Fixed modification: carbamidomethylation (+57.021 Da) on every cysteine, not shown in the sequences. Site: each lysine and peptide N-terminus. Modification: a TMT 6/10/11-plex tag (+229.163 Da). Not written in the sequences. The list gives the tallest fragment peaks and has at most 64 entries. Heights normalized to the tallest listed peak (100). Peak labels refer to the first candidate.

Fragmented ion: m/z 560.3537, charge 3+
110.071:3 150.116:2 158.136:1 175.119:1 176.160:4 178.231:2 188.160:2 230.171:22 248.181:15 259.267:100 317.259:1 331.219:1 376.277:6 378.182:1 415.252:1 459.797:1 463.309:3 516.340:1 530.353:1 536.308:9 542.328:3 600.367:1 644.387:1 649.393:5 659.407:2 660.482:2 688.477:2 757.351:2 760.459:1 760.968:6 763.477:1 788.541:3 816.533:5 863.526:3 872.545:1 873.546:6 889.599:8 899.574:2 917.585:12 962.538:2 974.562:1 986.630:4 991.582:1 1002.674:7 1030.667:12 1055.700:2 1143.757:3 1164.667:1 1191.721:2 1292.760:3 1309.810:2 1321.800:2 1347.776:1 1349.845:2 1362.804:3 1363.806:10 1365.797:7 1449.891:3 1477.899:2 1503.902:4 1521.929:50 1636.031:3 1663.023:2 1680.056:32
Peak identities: whole tag (230.171), b5 (1030.667), b4 (917.585), y2 (536.308), a5 (1002.674), y1 (376.277), y3 (649.393), b3 (816.533), a3 (788.541), b6 (1143.757), y5 (863.526), a2 (660.482), b2 (688.477), b4-H2O (899.574), y6 (991.582), b1 (331.219), y6-NH3 (974.562)
Rank 1: TKQTLICK
Est. probability: 99%
Mass error: -1.6 ppm
Source protein: Spore cortex-lytic enzyme (sleB, P50739)
Protein's organism: Bacillus subtilis

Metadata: The biological material was derived from Bacillus subtilis PY79. Recorded for this sample: strain: PY79; material: mature spores; extract: high pH reversed-phase peptide fraction; fraction: 8. Protease used: trypsin. The measurements were made on Orbitrap Fusion.